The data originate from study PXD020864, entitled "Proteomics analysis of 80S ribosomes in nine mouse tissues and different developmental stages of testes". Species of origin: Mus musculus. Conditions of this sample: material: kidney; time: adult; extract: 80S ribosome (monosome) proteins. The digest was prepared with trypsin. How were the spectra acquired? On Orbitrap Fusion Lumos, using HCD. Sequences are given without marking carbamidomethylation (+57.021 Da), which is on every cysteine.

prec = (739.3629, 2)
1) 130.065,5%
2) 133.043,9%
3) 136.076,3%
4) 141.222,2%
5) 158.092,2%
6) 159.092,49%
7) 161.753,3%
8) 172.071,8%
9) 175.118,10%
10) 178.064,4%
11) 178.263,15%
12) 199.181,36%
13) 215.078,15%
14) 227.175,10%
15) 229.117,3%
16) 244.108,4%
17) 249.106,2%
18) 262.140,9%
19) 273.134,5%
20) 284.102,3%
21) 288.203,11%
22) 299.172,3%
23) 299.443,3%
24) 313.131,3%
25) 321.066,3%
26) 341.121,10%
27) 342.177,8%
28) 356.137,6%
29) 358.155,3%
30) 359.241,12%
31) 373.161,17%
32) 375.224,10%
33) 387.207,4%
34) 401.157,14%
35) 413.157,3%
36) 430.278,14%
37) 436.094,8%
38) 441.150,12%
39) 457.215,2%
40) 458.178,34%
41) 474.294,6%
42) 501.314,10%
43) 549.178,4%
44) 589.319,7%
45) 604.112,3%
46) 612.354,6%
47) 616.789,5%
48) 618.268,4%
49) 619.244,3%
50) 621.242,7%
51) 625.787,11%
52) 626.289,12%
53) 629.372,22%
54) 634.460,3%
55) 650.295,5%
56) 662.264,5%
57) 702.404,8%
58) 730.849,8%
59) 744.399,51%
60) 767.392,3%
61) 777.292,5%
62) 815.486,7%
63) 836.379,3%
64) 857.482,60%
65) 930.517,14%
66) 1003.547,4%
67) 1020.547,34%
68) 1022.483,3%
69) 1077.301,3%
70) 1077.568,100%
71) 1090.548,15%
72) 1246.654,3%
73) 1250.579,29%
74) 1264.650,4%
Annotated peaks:
175.118,y1 +R
288.203,y2 +L
359.241,y3 +A
430.278,y4 +A
501.314,y5 +A
629.372,y6 +Q
744.399,y7 +D
857.482,y8 +L
1020.547,y9 +Y
1077.568,y10 +G
215.078,b2 +(+43.01)-GN
401.157,b3 +W
458.178,b4 +G
621.242,b5 +Y
158.092,y1-NH3
441.150,b4-NH3
373.161,a3
730.849,prec-NH3++
229.117,int(LD)
244.108,int(WG)
342.177,int(QAAA)
136.076,imm(Y)
159.092,imm(W)
Top hit: (+43.01)-GNWGYLDQAAALR (0.85); else other (0.15)
Mass error: +0.2 ppm
Cleavages seen: 11 of 12
Protein: Acylcarnitine hydrolase (Ces2c, Q91WG0)
Protein's organism: Mus musculus